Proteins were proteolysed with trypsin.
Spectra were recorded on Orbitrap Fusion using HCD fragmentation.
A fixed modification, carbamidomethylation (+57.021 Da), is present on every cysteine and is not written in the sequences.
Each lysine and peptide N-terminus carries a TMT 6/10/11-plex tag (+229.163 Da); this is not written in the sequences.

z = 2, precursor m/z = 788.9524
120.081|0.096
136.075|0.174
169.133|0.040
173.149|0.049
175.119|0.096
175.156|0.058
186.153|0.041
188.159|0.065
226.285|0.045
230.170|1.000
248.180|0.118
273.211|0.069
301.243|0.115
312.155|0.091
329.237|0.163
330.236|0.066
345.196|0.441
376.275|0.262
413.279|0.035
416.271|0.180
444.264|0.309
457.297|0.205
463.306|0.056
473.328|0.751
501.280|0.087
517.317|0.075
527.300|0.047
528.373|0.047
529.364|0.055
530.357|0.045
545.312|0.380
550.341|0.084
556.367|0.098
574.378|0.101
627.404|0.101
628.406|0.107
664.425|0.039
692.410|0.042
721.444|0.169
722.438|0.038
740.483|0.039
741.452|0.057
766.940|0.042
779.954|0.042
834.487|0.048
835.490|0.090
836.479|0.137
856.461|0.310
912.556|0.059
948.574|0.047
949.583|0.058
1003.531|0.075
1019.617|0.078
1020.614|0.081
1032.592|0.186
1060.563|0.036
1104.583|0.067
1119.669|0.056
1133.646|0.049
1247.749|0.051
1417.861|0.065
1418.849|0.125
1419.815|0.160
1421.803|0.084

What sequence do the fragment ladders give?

Precursor at m/z 788.9524 and 2+, hence neutral mass 1575.890 Da.

The y series goes from the C-terminus, and its starting value is water plus a proton (19.018):
y1 376.275: +357.257 = K(+229.16)
y2 473.328: +97.053 = P
y3 574.378: +101.050 = T
y4 721.444: +147.066 = F
y5 836.479: +115.035 = D
y7 1032.592: +196.113 = a gap (could be P + V, in either order)
y8 1133.646: +101.054 = T
What remains between the final y ion and the whole peptide (MH+)? 443.25 = a gap (could be D + V, after taking off the terminal +229.16, in either order)

b series, read from the N-terminus, beginning at a proton (1.007):
b1 345.196: +344.189 = D with the terminal +229.16
b2 444.264: +99.068 = V
b3 545.312: +101.048 = T
b? 856.461: +311.149 = an unassigned stretch
b? 1003.531: +147.070 = F
b? 1104.583: +101.052 = T
Subtract the last b ion from the whole peptide (MH+, less water): 454.30 = a gap (could be K(+229.16) + P, in either order)

From these steps alone: DVT(196.113 Da)DFTPK.

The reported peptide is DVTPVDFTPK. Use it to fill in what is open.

- PV: calculated 196.121, observed 196.113
Peptide mass: 1575.891 Da (calculated).

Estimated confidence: firm, 99%
Labelled peaks: 120.081 F immonium, 230.170 intact tag, 312.155 internal-PVD, 345.196 b1, 376.275 y1, 416.271 a2, 444.264 b2, 473.328 y2, 517.317 a3, 527.300 b3-H2O, 545.312 b3, 556.367 y3-H2O, 574.378 y3, 721.444 y4, 779.954 p-H2O 2+, 836.479 y5, 856.461 b6, 1003.531 b7, 1032.592 y7, 1104.583 b8, 1133.646 y8